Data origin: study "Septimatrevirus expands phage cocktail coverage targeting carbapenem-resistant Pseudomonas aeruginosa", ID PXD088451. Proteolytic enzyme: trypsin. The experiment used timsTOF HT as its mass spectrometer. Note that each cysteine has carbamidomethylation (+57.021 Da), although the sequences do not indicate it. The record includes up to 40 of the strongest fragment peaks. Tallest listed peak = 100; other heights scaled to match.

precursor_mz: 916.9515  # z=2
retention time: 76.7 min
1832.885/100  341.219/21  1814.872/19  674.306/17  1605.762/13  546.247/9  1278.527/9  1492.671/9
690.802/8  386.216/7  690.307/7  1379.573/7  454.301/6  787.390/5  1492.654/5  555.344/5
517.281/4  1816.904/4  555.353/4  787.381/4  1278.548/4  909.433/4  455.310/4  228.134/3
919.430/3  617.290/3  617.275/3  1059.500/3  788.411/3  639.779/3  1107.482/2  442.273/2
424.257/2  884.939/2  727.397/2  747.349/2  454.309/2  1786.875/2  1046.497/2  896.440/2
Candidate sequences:
  LNILTN[Deamidated]GGMMLGACPNR	60%
  anything else	40%
Ions assigned:
228.134	b2
341.219	b3
386.216	y3
454.301	b4
546.247	y4
555.353	b5
617.275	y5
639.779	y12^2+
674.306	y6
690.307	y13^2+
727.397	b7
787.390	y7
1046.497	b10
1278.548	y12
1379.573	y13
1492.671	y14
1605.762	y15
1832.885	precursor